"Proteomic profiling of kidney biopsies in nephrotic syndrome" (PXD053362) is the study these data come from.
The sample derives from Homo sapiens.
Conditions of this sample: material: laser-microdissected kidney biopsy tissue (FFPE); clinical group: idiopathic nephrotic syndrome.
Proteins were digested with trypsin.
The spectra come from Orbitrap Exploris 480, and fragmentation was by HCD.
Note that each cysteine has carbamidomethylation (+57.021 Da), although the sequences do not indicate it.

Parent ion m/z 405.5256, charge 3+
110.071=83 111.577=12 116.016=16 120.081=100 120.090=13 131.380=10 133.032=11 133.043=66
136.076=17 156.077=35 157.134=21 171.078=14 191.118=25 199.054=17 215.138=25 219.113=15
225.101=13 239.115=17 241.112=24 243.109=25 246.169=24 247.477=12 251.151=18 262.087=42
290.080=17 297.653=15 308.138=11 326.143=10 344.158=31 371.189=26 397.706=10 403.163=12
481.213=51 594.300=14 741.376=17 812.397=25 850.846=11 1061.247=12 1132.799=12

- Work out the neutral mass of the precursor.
  (m/z − 1.00728) × 3 = 1213.555 Da.

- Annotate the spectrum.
  120.081	Imm-F
110.071	Imm-H
133.043	a1
481.213	y4
262.087	a2
156.077	y1
344.158	y3
371.189	y6++
191.118	int. AF-CO
812.397	y7
243.109	y2
241.112	y4++
251.151	int. LH
290.080	b2
741.376	y6
239.115	int. HT
297.653	y5++
219.113	int. AF
594.300	y5
225.101	y2-H2O
403.163	b3
397.706	y7-H2O++
326.143	y3-H2O

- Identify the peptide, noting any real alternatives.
  CELAFLHTSH, 99%

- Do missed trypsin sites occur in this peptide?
  None present.

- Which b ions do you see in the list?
  b2 and b3.

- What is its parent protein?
  Methanethiol oxidase (SELENBP1, Q13228), residues 131 to 140.